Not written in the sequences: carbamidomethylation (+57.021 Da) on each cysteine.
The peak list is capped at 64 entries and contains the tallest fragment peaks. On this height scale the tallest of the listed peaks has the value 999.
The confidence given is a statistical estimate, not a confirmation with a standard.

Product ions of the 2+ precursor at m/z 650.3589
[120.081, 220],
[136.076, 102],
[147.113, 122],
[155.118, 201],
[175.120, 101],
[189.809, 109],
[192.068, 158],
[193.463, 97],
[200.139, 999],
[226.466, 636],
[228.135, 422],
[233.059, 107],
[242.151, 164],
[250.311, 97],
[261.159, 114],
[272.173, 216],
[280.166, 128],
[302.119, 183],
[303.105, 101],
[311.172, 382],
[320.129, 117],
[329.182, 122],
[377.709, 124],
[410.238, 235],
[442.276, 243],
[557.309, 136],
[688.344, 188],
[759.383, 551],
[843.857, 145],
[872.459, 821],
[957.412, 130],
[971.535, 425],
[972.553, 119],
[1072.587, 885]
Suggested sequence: NITVLAMDAVPR - 0.99
Matched intensity: 64%
Bond coverage: 9 of 11
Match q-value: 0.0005
Ions assigned: 175.120 is y1, 200.139 is a2, 228.135 is b2, 272.173 is y2, 311.172 is b3-H2O, 329.182 is b3, 410.238 is b4-H2O, 442.276 is y4, 557.309 is y5, 688.344 is y6, 759.383 is y7, 872.459 is y8, 971.535 is y9, 1072.587 is y10

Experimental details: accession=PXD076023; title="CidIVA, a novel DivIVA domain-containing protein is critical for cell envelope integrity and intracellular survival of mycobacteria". Cleaved with trypsin. MS instrument: orbitrap | fragmentation: HCD.